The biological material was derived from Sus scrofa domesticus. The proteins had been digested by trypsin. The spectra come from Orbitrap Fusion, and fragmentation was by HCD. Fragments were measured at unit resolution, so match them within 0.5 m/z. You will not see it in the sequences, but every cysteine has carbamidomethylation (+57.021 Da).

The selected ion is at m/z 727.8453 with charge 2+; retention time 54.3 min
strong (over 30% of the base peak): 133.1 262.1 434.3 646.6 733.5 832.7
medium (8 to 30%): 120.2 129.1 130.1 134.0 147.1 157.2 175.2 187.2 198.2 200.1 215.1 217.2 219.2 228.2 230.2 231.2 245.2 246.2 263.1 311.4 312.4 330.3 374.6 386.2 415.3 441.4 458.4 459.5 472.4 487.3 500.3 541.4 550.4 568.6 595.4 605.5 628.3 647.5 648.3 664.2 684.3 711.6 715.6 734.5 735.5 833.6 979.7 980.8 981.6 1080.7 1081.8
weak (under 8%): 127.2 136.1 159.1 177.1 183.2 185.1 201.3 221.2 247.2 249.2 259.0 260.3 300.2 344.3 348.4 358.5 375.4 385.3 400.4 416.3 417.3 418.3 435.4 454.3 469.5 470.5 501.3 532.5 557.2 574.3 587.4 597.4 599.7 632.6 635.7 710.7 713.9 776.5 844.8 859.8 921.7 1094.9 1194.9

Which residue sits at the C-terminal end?
Lysine, symbol K.

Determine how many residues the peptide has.
It has 13 residues.

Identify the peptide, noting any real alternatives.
{"FNLTFVSPDGDDK": "99%"}

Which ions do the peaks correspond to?
147.1: y1, 434.3: y4, 646.6: y6, 733.5: y7, 832.7: y8, 979.7: y9, 1080.7: y10, 715.6: y7-H2O, 458.4: b4-H2O, 605.5: b5-H2O, 262.1: y2 or b2, 435.4: y4 M+1, 647.5: y6 M+1, 734.5: y7 M+1, 833.6: y8 M+1

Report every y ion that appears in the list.
y1, y4, y6, y7, y8, y9 and y10.

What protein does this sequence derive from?
threonine--tRNA ligase (TARS1, A0A8D1X1G7), residues 573 to 585 (not unique: other genes encoding it, 10).

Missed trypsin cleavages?
None.